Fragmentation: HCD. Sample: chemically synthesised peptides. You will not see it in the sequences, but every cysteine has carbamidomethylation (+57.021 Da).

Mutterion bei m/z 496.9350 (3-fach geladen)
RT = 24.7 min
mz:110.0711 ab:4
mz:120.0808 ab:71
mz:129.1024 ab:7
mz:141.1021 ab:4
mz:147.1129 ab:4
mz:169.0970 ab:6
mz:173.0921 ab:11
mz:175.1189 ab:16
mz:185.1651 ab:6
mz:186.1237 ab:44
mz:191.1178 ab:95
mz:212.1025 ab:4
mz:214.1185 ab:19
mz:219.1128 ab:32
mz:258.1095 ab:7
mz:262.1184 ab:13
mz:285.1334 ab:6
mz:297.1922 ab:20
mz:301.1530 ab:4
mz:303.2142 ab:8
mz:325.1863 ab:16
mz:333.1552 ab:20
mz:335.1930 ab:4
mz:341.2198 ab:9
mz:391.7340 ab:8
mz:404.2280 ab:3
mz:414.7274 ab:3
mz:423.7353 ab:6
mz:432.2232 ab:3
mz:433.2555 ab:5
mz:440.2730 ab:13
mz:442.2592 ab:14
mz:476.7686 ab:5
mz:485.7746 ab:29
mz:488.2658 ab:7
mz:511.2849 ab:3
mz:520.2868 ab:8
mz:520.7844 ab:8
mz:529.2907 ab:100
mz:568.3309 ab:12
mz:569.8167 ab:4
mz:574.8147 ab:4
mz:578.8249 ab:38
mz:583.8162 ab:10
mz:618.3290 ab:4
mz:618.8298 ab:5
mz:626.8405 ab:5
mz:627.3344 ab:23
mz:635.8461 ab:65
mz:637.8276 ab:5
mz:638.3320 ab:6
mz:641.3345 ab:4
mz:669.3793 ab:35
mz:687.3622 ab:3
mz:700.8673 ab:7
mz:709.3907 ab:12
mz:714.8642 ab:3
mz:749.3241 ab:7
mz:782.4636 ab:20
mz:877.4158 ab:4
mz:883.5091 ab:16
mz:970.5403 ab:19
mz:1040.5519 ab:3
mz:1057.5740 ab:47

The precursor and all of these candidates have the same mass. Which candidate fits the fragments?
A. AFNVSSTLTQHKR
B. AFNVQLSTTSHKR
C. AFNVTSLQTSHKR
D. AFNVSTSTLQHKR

Option A.

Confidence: 99%
Interpreted peaks: 110.0711 (imm(H)) | 120.0808 (imm(F)) | 175.1189 (y1) | 186.1237 (internal-NV-28) | 191.1178 (a2) | 214.1185 (internal-NV) | 219.1128 (b2) | 262.1184 (internal-FN) | 301.1530 (internal-NVS) | 303.2142 (y2) | 333.1552 (b3) | 335.1930 (y5^2) | 391.7340 (y6^2) | 404.2280 (a4) | 432.2232 (b4) | 433.2555 (y7-18^2) | 440.2730 (y3) | 442.2592 (y7^2) | 476.7686 (y8-18^2) | 485.7746 (y8^2) | 520.2868 (y9-18^2) | 520.7844 (y9-18^2 M+1) | 529.2907 (y9^2) | 568.3309 (y4) | 569.8167 (y10-18^2) | 578.8249 (y10^2) | 626.8405 (y11-18^2) | 627.3344 (y11-17^2) | 635.8461 (y11^2) | 669.3793 (y5) | 700.8673 (y12-17^2) | 782.4636 (y6) | 883.5091 (y7) | 970.5403 (y8) | 1040.5519 (y9-17) | 1057.5740 (y9)